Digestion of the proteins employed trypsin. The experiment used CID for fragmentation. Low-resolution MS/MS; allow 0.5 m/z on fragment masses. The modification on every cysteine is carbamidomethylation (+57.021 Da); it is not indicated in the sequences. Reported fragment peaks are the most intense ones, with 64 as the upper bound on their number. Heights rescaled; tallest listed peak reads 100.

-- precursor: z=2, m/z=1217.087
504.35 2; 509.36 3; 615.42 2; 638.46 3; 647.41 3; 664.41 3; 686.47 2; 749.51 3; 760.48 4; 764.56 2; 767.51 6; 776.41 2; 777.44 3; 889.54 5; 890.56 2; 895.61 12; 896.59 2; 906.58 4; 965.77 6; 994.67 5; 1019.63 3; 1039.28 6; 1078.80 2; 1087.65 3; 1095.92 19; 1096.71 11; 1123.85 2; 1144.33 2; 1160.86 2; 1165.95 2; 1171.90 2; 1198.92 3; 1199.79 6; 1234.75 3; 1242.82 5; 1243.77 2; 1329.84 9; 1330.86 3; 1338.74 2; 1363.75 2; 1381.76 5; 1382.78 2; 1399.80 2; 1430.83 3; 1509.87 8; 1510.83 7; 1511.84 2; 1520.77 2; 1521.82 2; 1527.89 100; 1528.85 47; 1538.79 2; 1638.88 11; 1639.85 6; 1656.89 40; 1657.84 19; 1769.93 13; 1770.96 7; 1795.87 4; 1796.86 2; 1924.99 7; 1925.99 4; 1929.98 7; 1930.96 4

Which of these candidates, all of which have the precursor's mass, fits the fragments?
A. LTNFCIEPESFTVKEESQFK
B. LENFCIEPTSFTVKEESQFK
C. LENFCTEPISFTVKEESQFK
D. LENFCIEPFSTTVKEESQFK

LENFCIEPTSFTVKEESQFK, option B. The counts of b and y ions that match are 15 for A, 26 for B, 20 for C and 24 for D.

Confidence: very strong, 99%
Identified fragments: {"y_13+": 1527.89, "y_13+ isotope": 1528.85, "y_14+": 1656.89, "y_14+ isotope": 1657.84, "y_18++ or y_9+": 1095.92, "y_15+": 1769.93, "y_7+": 895.61, "y_14-H2O+ or a_14+": 1638.88, "y_11+": 1329.84, "y_13-H2O+": 1509.87, "y_16+": 1929.98, "y_15+ isotope": 1770.96, "b_16+": 1924.99, "y_17++": 1039.28, "y_16++": 965.77, "y_6+": 767.51, "y_10+": 1242.82, "b_7-NH3+": 889.54, "y_8+": 994.67, "y_16+ isotope": 1930.96, "b_16+ isotope": 1925.99, "b_7+": 906.58, "b_6-NH3+": 760.48, "b_15+": 1795.87, "y_12+": 1430.83, "y_4+": 509.36, "y_5+": 638.46, "b_9-NH3+": 1087.65, "y_11+ isotope": 1330.86, "b_5+": 664.41, "b_5-NH3+": 647.41, "b_6+": 777.44, "b_13-H2O+": 1520.77, "y_19++": 1160.86, "y_13++": 764.56, "b_7-NH3+ isotope": 890.56, "y_7+ isotope": 896.59, "b_15+ isotope": 1796.86, "b_13+": 1538.79, "b_4+": 504.35, "y_10+ isotope": 1243.77, "b_11+": 1338.74}